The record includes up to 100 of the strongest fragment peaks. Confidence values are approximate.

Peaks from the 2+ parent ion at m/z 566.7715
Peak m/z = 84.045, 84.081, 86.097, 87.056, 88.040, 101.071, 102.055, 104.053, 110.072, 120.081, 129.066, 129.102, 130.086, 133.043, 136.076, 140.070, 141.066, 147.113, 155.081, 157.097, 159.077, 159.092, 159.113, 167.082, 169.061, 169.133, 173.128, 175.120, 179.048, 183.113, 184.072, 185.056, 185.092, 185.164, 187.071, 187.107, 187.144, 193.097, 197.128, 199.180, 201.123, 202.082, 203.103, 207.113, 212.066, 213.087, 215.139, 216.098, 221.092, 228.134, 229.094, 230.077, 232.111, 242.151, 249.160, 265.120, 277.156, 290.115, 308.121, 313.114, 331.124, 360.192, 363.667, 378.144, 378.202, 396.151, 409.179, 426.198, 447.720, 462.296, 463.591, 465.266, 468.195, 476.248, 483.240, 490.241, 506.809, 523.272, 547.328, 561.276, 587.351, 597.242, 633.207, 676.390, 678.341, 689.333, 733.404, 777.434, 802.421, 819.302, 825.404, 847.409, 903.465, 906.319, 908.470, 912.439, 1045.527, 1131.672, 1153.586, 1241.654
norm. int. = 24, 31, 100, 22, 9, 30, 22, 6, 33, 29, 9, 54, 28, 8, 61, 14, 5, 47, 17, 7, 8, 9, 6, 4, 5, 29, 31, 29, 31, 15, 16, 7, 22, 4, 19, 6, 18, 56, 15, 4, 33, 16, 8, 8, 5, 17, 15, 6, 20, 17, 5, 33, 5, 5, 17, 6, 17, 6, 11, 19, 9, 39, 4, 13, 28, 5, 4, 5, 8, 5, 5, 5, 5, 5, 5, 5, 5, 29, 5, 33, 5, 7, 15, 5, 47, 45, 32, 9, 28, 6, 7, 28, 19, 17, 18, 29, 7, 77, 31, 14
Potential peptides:
1. NDTLQAEWR | 99%
Mods: none | Bonds covered: 6 of 8 | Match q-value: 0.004 | Protein: Aspartate aminotransferase (NEMVEDRAFT_v1g246662, A7SPW2) | Protein positions: 311-319 | Protein's organism: Nematostella vectensis | Order taken from the database: N1-D2, E7-W8
Matched peaks:
  175.120 y1 +R
  490.241 y3 +EW
  561.276 y4 +A
  689.333 y5 +Q
  802.421 y6 +L
  903.465 y7 +T
  230.077 b2 +ND
  331.124 b3 +T
  212.066 b2-H2O
  313.114 b3-H2O
  426.198 b4-H2O
  87.056 a1
  202.082 a2
  84.045 imm E-H2O
  86.097 imm L/I
  88.040 imm D
  101.071 imm Q
  102.055 imm E
  159.092 imm W

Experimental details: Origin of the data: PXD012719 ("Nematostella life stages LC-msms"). The sample material stems from Nematostella vectensis. Proteolysis was carried out with trypsin. Measured on Q Exactive. Note that fragments of known charge are reported as if singly charged.